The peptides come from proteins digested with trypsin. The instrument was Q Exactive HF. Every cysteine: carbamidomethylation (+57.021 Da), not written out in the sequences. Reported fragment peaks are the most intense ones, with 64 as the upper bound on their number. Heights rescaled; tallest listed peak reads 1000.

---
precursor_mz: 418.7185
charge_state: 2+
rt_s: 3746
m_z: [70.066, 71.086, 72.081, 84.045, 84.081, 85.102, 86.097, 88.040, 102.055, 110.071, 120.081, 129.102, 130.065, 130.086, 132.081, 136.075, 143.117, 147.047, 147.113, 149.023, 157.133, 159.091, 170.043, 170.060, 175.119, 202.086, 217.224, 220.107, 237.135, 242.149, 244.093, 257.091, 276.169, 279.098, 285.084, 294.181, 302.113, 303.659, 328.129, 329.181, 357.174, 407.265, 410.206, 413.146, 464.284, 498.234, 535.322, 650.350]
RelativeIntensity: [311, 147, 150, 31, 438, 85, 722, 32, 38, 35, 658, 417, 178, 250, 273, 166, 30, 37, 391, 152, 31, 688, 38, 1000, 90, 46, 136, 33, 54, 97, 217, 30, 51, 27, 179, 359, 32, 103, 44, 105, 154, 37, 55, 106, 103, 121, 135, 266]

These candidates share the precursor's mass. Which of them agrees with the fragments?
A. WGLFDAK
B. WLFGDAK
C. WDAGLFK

Final answer: C, WDAGLFK. The counts of b and y ions that match are 2 for A, 2 for B and 7 for C.

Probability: 0.99
Interpreted peaks:
84.081  immonium K-NH3
86.097  immonium L/I
88.040  immonium D
120.081  immonium F
129.102  y1-H2O+
130.086  y1-NH3+
147.113  y1+
159.091  immonium W
242.149  int. AGL
244.093  int. DAG
276.169  y2-H2O+
294.181  y2+
302.113  b2+
357.174  int. DAGL
407.265  y3+
410.206  prec-NH3++
464.284  y4+
535.322  y5+
650.350  y6+